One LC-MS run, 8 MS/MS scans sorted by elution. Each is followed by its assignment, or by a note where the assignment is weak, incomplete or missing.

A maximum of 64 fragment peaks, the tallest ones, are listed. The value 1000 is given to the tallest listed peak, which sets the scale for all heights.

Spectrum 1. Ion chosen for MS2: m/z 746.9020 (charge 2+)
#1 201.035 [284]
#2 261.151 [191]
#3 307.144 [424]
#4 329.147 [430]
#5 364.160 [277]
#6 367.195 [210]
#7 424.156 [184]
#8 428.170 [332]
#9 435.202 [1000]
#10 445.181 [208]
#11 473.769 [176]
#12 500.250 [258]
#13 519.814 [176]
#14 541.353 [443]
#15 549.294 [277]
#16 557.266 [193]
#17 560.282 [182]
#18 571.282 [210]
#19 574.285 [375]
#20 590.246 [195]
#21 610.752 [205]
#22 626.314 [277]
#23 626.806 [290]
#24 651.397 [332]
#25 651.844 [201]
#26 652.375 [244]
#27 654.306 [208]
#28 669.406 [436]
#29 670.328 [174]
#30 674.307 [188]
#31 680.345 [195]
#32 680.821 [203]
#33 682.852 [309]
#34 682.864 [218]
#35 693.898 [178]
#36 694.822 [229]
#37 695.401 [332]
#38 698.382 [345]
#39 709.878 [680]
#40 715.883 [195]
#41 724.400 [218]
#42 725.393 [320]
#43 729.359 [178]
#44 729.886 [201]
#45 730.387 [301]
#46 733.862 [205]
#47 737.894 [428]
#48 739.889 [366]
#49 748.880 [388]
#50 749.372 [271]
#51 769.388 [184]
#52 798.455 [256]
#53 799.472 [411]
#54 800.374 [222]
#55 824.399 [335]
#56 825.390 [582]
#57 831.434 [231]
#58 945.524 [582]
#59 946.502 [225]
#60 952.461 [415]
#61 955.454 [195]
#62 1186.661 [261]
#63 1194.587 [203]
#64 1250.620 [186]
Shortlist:
1. KLNK[Carbamidomethyl]QEFIAGC[Carbamidomethyl]K [0.70]
What each peak is: 307.144 is y2 | 364.160 is y3 | 435.202 is y4 | 541.353 is b4 | 557.266 is internal NK[Carbamidomethyl]QE | 560.282 is y9-H2O^2 | 626.314 is y10^2 | 651.397 is b5-H2O | 652.375 is b5-NH3 | 669.406 is b5 | 682.852 is y11^2 | 737.894 is parent-H2O^2 | 798.455 is b6 | 824.399 is y7 | 945.524 is b7 | 952.461 is y8 | 1186.661 is b10

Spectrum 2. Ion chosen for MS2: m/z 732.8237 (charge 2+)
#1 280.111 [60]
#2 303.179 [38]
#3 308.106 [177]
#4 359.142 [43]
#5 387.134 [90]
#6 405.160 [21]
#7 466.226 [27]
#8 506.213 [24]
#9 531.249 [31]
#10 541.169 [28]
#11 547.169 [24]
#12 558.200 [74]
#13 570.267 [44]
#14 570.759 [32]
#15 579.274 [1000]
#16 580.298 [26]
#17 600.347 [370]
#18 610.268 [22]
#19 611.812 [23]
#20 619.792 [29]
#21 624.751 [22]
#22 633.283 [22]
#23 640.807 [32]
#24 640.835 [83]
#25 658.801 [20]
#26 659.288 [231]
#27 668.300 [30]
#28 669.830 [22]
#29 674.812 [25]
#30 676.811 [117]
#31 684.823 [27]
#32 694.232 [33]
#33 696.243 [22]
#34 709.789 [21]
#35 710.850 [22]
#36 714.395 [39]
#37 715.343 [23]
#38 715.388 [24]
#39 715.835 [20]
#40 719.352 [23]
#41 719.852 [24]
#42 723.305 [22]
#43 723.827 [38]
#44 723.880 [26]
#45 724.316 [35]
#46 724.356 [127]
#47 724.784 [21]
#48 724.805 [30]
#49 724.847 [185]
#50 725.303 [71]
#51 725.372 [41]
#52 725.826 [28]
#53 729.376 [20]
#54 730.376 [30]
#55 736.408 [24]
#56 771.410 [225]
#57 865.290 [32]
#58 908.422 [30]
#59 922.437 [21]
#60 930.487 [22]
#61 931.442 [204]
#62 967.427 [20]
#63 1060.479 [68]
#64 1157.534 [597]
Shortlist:
1. FC[Carbamidomethyl]PEC[Carbamidomethyl]GNPSLQR [0.99]
Cleavages seen: 8 of 11
Order not shown by the fragments: P8-L10, Q11-R12
What each peak is: 280.111 is a2 | 303.179 is y2 | 308.106 is b2 | 387.134 is internal C[Carbamidomethyl]PE | 405.160 is b3 | 466.226 is y8^2 | 558.200 is internal PEC[Carbamidomethyl]GN | 570.267 is y10-H2O^2 | 570.759 is y10-NH3^2 | 579.274 is y10^2 | 600.347 is y5 | 659.288 is y11^2 | 694.232 is b5 | 714.395 is y6 | 723.827 is parent-H2O^2 | 724.316 is parent-NH3^2 | 771.410 is y7 | 865.290 is b7 | 931.442 is y8 | 1060.479 is y9 | 1157.534 is y10

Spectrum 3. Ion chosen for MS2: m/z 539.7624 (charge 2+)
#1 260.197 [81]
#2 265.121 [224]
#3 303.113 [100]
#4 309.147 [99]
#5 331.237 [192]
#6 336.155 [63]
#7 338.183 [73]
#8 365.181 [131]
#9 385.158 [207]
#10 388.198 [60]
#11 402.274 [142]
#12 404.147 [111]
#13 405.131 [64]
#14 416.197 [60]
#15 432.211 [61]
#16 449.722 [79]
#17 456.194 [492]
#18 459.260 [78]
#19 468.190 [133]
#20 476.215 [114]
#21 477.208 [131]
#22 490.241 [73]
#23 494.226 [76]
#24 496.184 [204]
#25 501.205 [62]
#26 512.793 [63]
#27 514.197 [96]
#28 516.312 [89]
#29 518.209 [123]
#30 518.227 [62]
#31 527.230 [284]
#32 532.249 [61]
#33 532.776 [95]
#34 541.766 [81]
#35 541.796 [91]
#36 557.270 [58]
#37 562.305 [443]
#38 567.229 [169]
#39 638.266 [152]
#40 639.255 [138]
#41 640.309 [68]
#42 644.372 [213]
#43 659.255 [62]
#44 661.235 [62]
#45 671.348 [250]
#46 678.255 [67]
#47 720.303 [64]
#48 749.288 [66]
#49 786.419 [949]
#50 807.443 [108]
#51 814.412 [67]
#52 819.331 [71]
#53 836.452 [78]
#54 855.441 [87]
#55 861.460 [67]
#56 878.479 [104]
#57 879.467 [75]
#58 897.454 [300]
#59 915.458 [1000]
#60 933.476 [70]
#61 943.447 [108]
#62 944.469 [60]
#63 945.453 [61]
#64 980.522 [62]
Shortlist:
1. YEE[Dehydrated]IC[Carbamidomethyl]AAIK [0.85]
2. YE[Dehydrated]EIC[Carbamidomethyl]AAIK [0.05]
Cleavages seen: 7 of 8
Source protein: Glyceraldehyde-3-phosphate dehydrogenase (EDS130_LOCUS35427, A0A815K348)
Order not shown by the fragments: I8-K9
What each peak is for the leading candidate: 260.197 is y2 | 265.121 is a2 | 303.113 is internal C[Carbamidomethyl]AA | 331.237 is y3 | 385.158 is internal E[Dehydrated]IC[Carbamidomethyl] | 402.274 is y4 | 404.147 is b3 | 416.197 is internal IC[Carbamidomethyl]AA | 449.722 is y8-NH3^2 | 456.194 is internal E[Dehydrated]IC[Carbamidomethyl]A | 514.197 is internal EE[Dehydrated]IC[Carbamidomethyl] | 562.305 is y5 | 659.255 is b5-H2O | 786.419 is y7 | 819.331 is b7 | 897.454 is y8-H2O | 915.458 is y8

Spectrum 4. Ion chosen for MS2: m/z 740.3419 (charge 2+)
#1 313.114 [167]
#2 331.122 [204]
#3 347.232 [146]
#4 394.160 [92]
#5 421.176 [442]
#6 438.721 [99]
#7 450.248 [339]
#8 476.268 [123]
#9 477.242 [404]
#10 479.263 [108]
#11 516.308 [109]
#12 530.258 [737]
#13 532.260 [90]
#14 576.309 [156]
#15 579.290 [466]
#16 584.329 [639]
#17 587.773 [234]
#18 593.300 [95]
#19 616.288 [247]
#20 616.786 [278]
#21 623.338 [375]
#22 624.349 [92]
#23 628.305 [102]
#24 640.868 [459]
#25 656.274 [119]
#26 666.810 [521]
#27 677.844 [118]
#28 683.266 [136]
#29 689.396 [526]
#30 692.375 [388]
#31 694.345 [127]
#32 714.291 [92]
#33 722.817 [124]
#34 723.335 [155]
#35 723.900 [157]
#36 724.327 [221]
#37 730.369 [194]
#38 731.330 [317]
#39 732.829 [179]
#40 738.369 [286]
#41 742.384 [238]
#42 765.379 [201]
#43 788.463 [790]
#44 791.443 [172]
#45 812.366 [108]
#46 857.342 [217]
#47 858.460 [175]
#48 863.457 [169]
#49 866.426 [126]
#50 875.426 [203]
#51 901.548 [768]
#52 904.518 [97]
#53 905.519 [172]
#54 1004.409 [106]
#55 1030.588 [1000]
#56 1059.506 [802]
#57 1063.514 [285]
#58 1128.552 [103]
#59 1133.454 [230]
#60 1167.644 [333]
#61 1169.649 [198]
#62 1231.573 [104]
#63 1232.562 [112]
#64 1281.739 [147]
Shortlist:
1. FTGDPSHDFEVTK [0.75]
What each peak is: 347.232 is y3 | 421.176 is b4 | 476.268 is y4 | 530.258 is y9^2 | 587.773 is y10^2 | 616.288 is y11^2 | 616.786 is y11^2 iso1 | 623.338 is y5 | 666.810 is y12^2 | 731.330 is parent-H2O^2 | 738.369 is y6 | 857.342 is b8 | 875.426 is y7 | 1004.409 is b9 | 1059.506 is y9 | 1133.454 is b10 | 1231.573 is y11

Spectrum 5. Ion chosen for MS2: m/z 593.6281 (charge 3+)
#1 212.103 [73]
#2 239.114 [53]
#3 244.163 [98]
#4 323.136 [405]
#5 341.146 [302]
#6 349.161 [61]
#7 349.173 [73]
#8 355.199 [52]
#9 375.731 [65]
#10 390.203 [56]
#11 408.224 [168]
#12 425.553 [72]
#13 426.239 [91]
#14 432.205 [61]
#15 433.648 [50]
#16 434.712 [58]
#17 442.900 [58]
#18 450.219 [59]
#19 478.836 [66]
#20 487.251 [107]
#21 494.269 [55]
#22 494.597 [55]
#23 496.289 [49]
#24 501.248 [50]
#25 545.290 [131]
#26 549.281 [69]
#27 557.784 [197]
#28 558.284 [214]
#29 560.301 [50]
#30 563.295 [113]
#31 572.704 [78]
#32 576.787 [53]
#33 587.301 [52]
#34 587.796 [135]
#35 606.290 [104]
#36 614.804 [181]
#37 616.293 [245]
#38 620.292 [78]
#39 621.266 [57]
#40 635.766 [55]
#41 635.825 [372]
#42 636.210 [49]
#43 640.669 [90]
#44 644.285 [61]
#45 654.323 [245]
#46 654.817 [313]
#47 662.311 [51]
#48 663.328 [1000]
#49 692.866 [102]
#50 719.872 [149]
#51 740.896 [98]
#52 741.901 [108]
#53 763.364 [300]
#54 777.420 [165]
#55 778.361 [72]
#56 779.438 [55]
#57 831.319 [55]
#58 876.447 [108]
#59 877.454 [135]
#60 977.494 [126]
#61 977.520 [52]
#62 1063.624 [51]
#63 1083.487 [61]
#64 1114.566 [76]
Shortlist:
1. [Glu->pyro-Glu]-EGATLPNHTLFENEPK [0.75]
What each peak is: 212.103 is a3 | 239.114 is internal HT | 244.163 is y2 | 323.136 is b4-H2O | 341.146 is b4 | 349.161 is internal PNH | 355.199 is y3-H2O | 390.203 is internal LFE | 426.239 is internal TLPN | 487.251 is y4 | 557.784 is y9^2 | 558.284 is y9^2 iso1 | 563.295 is internal PNHTL | 606.290 is y10-NH3^2 | 614.804 is y10^2 | 616.293 is y5 | 654.323 is y11-H2O^2 | 654.817 is y11-NH3^2 | 663.328 is y11^2 | 719.872 is y12^2 | 763.364 is y6 | 876.447 is y7 | 977.494 is y8 | 1114.566 is y9

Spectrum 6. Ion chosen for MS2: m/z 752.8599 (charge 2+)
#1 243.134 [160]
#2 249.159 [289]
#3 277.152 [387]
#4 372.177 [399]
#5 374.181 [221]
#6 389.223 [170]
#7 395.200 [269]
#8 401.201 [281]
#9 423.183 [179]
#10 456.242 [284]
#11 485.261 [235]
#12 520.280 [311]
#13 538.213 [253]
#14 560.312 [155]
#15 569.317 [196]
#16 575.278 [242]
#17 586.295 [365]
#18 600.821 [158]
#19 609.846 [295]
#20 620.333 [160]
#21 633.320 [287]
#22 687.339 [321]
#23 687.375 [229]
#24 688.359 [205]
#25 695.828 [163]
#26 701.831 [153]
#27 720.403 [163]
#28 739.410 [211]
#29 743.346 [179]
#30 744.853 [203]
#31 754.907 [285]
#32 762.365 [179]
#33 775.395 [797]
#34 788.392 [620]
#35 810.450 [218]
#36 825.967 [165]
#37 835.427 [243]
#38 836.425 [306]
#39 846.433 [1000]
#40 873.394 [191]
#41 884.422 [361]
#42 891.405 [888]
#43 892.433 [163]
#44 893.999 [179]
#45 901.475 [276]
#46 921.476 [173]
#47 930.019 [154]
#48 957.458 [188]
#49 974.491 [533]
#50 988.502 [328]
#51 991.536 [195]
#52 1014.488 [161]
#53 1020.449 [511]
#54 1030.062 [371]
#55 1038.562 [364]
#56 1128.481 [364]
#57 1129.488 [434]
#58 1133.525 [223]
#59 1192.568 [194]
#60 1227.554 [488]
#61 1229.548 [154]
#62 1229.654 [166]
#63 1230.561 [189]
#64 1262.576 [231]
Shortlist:
1. IEELEEELESER [0.85]
Cleavages seen: 6 of 11
Order not shown by the fragments: I1-E2, L8-R12
What each peak is: 243.134 is b2 | 372.177 is b3 | 485.261 is b4 | 633.320 is y5 | 743.346 is b6 | 762.365 is y6 | 873.394 is y7-H2O | 891.405 is y7 | 1020.449 is y8 | 1133.525 is y9 | 1262.576 is y10

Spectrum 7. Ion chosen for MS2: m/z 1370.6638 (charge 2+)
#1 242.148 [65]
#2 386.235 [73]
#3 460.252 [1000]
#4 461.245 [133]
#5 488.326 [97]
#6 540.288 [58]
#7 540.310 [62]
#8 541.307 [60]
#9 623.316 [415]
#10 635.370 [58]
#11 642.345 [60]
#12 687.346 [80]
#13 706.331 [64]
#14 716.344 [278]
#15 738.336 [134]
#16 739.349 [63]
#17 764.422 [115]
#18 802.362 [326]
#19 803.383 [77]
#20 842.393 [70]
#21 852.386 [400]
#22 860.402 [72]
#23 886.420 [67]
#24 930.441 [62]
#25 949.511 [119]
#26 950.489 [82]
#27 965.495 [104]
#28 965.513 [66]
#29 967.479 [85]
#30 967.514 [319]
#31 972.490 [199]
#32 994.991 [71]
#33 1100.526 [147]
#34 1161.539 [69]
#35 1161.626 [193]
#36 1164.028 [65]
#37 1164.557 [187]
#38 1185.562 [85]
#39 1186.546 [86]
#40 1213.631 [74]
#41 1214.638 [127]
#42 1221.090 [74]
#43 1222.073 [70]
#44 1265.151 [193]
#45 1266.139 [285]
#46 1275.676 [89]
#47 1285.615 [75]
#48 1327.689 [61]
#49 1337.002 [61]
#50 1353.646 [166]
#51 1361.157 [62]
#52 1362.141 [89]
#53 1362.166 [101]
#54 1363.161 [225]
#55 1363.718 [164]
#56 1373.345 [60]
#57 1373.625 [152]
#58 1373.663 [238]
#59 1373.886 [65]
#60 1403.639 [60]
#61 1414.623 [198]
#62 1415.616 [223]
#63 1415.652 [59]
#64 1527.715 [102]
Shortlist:
1. ATQLC[Carbamidomethyl]LDGIQILGGN[Deamidated]GYINDYPTSR [0.85]
Cleavages seen: 11 of 24
Order not shown by the fragments: A1-L6, G8-I9, G13-N15, G16-I18, P22-R25
What each peak is: 460.252 is y4 | 623.316 is y5 | 687.346 is b6 | 738.336 is y6 | 802.362 is b7 | 852.386 is y7 | 972.490 is b9 | 1100.526 is b10 | 1185.562 is y10 | 1213.631 is b11 | 1362.141 is parent-NH3^2 | 1414.623 is y13 | 1415.616 is y13 iso1 | 1527.715 is y14

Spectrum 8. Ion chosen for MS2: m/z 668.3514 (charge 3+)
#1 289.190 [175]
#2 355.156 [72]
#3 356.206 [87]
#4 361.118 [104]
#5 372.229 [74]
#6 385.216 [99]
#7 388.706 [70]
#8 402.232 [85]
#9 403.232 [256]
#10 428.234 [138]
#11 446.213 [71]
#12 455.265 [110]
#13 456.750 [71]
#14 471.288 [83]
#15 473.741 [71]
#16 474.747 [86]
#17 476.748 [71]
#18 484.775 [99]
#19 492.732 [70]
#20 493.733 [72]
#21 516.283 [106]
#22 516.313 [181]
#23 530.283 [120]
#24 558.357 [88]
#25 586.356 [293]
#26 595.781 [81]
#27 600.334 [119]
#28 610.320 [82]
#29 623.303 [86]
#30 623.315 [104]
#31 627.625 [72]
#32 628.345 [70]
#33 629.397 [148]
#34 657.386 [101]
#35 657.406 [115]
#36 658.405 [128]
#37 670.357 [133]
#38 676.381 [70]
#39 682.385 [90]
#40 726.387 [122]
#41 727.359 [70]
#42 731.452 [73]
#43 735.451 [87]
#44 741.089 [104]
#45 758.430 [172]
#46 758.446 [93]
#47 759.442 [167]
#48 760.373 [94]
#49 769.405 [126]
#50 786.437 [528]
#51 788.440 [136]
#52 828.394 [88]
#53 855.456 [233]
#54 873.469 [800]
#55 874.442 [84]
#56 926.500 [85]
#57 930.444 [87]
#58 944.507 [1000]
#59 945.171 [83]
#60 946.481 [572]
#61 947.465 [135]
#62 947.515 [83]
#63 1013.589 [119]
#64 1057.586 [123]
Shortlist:
1. SVK[Carbamidomethyl]TIAEC[Carbamidomethyl]LADELINAAK [0.65]
2. [Carbamidomethyl]-SVKTIAEC[Carbamidomethyl]LADELINAAK [0.10]
What each peak is for the leading candidate: 289.190 is y3 | 361.118 is internal AEC[Carbamidomethyl] | 372.229 is b3 | 385.216 is b7-NH3^2 | 403.232 is y4 | 428.234 is y8-H2O^2 | 455.265 is b4-H2O | 473.741 is b8^2 | 516.313 is y5 | 530.283 is b9^2 | 586.356 is b5 | 623.315 is b11^2 | 629.397 is y6 | 657.386 is b6 | 758.446 is y7 | 769.405 is b7-NH3 | 786.437 is b7 | 855.456 is y8-H2O | 873.469 is y8 | 926.500 is y9-H2O | 944.507 is y9 | 946.481 is b8 | 1057.586 is y10

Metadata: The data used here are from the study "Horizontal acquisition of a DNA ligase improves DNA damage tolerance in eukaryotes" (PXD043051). The sample material stems from Adineta vaga. Digested with trypsin. Acquisition instrument: timsTOF Pro.